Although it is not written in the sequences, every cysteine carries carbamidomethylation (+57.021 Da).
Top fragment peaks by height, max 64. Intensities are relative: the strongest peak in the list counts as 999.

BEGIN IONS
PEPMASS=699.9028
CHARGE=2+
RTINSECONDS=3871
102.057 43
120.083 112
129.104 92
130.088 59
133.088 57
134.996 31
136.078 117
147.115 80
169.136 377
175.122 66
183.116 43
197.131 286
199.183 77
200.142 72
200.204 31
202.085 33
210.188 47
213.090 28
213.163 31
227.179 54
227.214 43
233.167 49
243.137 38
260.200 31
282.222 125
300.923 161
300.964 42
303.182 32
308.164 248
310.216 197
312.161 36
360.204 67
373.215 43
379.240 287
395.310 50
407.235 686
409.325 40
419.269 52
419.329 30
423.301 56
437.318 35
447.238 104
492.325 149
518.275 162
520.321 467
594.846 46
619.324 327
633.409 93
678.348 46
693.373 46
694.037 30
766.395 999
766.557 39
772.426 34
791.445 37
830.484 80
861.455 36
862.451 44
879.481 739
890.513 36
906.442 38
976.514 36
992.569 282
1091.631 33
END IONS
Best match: (-17.03)-QVPVIIFTASGGAR
Match confidence: 0.99
PTMs: cyclisation to pyroglutamate on the N-terminus
Chemical formula: C64H103N17O18
Precursor mass error: +17.4 ppm
Share of listed intensity explained: 76%
Backbone bonds with an ion: 11 of 13
Measured neutral mass: 1397.791 Da
Stretches of unproven order: Q1-V2, G12-A13
Fragment ions: F immonium = 120.083, int. VP-CO = 169.136, y1 = 175.122, a2 = 183.116, int. VP = 197.131, int. II-CO = 199.183, int. SGG = 202.085, int. VI = 213.163, int. II = 227.179, y3 = 303.182, b3 = 308.164, int. PVI = 310.216, y4 = 360.204, a4 = 379.240, b4 = 407.235, int. PVII = 423.301, y5 = 447.238, a5 = 492.325, y6 = 518.275, b5 = 520.321, y12²⁺ = 594.846, y7 = 619.324, b6 = 633.409, y8 = 766.395, y9-NH3 = 862.451, y9 = 879.481, y10 = 992.569, y11 = 1091.631

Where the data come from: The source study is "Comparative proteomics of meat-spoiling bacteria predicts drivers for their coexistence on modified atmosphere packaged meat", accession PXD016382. The proteins underwent trypsin digestion. Tandem mass spectra were obtained on Q Exactive HF-X by means of HCD fragmentation.